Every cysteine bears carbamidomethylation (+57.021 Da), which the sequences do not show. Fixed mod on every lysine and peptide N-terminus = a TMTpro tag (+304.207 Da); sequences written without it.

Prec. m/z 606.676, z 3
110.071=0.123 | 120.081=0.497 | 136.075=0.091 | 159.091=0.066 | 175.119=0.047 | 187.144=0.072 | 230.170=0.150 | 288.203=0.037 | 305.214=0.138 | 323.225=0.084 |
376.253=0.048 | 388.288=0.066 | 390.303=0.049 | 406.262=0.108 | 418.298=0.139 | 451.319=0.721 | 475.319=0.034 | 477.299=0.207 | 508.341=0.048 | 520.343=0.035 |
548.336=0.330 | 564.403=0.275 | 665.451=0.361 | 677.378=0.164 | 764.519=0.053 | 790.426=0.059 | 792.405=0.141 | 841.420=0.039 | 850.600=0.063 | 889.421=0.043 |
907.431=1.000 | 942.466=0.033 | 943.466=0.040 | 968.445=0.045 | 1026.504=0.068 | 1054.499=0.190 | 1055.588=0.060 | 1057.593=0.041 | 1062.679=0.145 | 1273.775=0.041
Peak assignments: immonium F 120.08; tag ion 305.21; b1+ 406.26; y1+ 451.32; b2+ 477.30; a3+ 520.34; b3+ 548.34; y2+ 564.40; y3+ 665.45; b4+ 677.38; y4+ 764.52; b5+ 792.41; b6-H2O+ 889.42; b6+ 907.43; a7+ 1026.50; b7+ 1054.50
Candidates:
#1 TAAEN[Deamidated]DFVTLK, 99%
PTMs: deamidation on N5
Elemental formula: C69[13C]14H134N14[15N]4O26
Source protein: Keratin, type II cytoskeletal 2 epidermal (KRT2, P35908)
Measured neutral mass: 1817.006 Da

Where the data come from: The sample material stems from Mus musculus. Digestion protease: trypsin. The instrument used was Orbitrap Fusion Lumos.